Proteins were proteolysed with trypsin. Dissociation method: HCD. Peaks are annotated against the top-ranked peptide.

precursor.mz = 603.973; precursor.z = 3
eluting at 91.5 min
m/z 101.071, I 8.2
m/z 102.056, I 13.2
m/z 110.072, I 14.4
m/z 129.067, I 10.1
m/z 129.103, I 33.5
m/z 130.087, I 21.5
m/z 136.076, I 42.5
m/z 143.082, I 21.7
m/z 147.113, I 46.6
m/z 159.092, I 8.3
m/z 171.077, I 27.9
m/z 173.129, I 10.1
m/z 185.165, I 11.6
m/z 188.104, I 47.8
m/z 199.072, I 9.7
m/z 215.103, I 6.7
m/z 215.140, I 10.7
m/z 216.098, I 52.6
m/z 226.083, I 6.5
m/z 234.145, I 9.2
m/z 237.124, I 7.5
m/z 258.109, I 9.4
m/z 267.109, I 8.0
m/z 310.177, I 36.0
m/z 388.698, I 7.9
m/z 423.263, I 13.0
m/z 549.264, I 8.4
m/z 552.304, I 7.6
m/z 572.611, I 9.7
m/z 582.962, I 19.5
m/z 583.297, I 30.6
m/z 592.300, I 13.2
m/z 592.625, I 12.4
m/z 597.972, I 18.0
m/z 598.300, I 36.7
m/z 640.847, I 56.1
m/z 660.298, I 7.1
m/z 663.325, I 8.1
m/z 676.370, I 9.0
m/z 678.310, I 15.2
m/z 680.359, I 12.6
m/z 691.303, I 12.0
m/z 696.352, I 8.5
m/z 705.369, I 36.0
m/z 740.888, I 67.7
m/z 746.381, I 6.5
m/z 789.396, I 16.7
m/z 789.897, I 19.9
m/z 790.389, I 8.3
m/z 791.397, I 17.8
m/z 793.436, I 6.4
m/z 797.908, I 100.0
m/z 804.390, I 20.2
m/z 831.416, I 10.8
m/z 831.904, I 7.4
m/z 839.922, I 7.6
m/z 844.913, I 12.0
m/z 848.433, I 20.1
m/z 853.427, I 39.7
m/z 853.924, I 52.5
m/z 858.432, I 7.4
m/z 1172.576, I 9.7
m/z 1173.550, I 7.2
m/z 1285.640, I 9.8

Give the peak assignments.
101.07 -> imm. Q, 102.06 -> imm. E, 129.10 -> y1-H2O+, 130.09 -> y1-NH3+, 136.08 -> imm. Y, 147.11 -> y1+, 188.10 -> a2+, 199.07 -> b2-NH3+, 215.14 -> int TL, 216.10 -> b2+, 258.11 -> int QE, 310.18 -> y2+, 423.26 -> y3+, 552.30 -> y4+, 597.97 -> parent-H2O+++, 598.30 -> parent-NH3+++, 640.85 -> y10++, 680.36 -> y5+, 705.37 -> y11++, 740.89 -> y12++, 789.40 -> y13-NH3++, 789.90 -> y13-NH3++ 13C, 797.91 -> y13++, 839.92 -> y14-NH3++, 848.43 -> y14++

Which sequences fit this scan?
NTNAETRETLQELYK 99%

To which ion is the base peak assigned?
For m/z 797.908, the assignment is y13++: the last 13 residues (NAETRETLQELYK), charge 2+.

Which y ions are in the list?
y1, y2, y3, y4, y5, y10, y11, y12, y13 and y14.

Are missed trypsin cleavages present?
1, C-terminal to R7.